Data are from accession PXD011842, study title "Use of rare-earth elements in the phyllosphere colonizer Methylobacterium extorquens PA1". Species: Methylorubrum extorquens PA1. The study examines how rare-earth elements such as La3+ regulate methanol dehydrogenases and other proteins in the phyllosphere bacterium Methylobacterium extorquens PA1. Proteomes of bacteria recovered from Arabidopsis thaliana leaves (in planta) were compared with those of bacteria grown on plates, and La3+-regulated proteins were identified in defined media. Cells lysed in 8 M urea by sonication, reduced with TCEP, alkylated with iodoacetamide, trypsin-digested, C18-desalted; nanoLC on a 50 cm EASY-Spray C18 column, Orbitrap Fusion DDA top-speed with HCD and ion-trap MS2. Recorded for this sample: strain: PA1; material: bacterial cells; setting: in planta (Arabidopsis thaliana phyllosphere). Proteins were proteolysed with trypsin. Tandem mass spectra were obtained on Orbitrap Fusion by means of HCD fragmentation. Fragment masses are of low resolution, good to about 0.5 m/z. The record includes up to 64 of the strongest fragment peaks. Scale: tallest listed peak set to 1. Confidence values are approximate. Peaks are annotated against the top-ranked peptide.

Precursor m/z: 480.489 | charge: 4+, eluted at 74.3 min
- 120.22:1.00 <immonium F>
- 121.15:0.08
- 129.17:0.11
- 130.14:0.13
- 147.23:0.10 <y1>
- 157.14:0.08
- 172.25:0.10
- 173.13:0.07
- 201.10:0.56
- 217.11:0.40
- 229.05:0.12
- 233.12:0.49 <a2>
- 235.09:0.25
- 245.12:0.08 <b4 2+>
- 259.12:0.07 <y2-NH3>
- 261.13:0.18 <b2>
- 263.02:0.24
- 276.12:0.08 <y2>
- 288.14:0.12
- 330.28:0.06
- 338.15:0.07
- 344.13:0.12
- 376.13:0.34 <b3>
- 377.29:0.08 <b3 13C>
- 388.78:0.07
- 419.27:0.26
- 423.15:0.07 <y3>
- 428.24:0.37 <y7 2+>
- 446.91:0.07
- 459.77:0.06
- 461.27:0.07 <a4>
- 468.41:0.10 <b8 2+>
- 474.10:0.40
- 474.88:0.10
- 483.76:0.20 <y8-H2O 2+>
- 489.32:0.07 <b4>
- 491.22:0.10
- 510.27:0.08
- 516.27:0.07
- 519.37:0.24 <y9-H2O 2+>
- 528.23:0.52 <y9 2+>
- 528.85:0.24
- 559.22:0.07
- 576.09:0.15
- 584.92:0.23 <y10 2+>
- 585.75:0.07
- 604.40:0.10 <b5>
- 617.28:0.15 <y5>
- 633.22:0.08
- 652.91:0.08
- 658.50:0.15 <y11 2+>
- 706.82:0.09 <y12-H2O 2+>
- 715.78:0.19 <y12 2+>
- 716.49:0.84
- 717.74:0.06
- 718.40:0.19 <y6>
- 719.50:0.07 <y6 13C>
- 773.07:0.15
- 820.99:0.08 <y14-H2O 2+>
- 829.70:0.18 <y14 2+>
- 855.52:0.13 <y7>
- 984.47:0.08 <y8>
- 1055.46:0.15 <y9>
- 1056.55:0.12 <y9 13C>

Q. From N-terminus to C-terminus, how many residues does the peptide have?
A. 16 amino acid residues.

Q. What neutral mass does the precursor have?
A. From (m/z − 1.00728) × 4 we get 1917.927 Da.

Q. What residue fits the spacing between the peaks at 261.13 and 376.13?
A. Measured gap 115.00 versus residue mass 115.03: a match to aspartate (D).

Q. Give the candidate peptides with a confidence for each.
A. IFDIDFIAEHTHGFEK
How sure: 99%

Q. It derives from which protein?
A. Oxidoreductase alpha (Molybdopterin) subunit (Mchl_3184, B7KSZ2), residues 312 to 327.